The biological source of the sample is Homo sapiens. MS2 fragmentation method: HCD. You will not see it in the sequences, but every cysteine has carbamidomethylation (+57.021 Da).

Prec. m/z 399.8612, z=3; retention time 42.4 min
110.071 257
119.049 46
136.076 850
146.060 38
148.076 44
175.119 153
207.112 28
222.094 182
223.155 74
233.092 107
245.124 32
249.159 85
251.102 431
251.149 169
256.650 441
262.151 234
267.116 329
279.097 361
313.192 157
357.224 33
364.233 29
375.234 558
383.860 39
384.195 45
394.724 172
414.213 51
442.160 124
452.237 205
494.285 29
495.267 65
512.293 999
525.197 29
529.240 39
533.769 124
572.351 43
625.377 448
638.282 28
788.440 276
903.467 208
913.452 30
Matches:
- MYDYLHLSR	99%
Modified residues: none | Monoisotopic mass: 1196.5648 Da | Mass error: -2.5 ppm | Matched intensity: 90% | Cleavages seen: 8 of 8 | Protein: Platelet-activating factor acetylhydrolase IB subunit alpha1 (PAFAH1B3, Q15102) | Position in protein: 190-198 | Protein's organism: Homo sapiens
Fragment assignments: y4 = 512.293, Y immonium = 136.076, y3 = 375.234, y5 = 625.377, y4++ = 256.650, internal YD-CO = 251.102, internal YD = 279.097, a2 = 267.116, y6 = 788.440, H immonium = 110.071, y2 = 262.151, y7 = 903.467, y7++ = 452.237, y6++ = 394.724, internal LH = 251.149, y5++ = 313.192, y1 = 175.119, internal YDY = 442.160, y8++ = 533.769, internal LH-CO = 223.155, y4-NH3 = 495.267, internal YLH = 414.213, internal DYLH = 529.240, y3-H2O = 357.224, y2-NH3 = 245.124, y4-H2O = 494.285, internal LHL = 364.233